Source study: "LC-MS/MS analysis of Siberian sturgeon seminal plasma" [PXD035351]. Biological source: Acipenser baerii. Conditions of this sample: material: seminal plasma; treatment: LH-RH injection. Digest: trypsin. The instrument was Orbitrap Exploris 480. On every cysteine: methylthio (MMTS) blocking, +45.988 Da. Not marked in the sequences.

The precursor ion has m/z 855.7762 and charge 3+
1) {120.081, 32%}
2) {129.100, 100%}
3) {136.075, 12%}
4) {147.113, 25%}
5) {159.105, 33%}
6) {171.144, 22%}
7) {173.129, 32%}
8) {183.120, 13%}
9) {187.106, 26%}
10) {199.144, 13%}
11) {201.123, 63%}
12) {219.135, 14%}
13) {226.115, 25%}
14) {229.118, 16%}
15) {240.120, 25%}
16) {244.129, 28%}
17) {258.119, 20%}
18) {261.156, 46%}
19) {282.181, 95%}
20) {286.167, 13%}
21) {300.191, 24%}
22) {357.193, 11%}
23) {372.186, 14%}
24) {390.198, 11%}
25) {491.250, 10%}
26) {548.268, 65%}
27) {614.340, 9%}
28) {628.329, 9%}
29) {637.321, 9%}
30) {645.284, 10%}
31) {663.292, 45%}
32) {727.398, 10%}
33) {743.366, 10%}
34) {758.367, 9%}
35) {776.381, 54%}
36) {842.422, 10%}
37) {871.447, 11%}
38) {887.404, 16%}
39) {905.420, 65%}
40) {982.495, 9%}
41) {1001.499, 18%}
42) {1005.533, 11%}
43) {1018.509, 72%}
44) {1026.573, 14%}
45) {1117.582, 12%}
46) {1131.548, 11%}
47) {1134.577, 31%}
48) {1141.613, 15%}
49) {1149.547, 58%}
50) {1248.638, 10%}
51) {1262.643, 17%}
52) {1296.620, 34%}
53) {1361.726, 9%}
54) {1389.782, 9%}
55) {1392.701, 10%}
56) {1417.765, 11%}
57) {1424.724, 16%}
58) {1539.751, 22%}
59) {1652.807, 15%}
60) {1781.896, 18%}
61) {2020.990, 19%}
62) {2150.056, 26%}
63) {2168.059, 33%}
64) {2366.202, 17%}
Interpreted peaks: [(147.113, "y1"), (261.156, "y2"), (390.198, "y3"), (491.250, "y4"), (548.268, "y5"), (663.292, "y6"), (776.381, "y7"), (905.420, "y8"), (1018.509, "y9"), (1149.547, "y10"), (1296.620, "y11"), (1424.724, "y12"), (1539.751, "y13"), (1652.807, "y14"), (201.123, "b2"), (300.191, "b3"), (1026.573, "b9"), (1141.613, "b10"), (244.129, "y2-NH3"), (372.186, "y3-H2O"), (645.284, "y6-H2O"), (758.367, "y7-H2O"), (887.404, "y8-H2O"), (1131.548, "y10-H2O"), (2020.990, "y17-NH3"), (2150.056, "y18-NH3"), (282.181, "b3-H2O"), (173.129, "a2"), (199.144, "internal-VV"), (229.118, "internal-VE"), (120.081, "F immonium")]
Peptide call: LSVVEQEKIDKFMLELDGTENK (almost certain)
PTMs: none
Chemical formula: C112H185N27O39S
Calculated mass: 2564.3044 Da
Precursor error: +0.9 ppm
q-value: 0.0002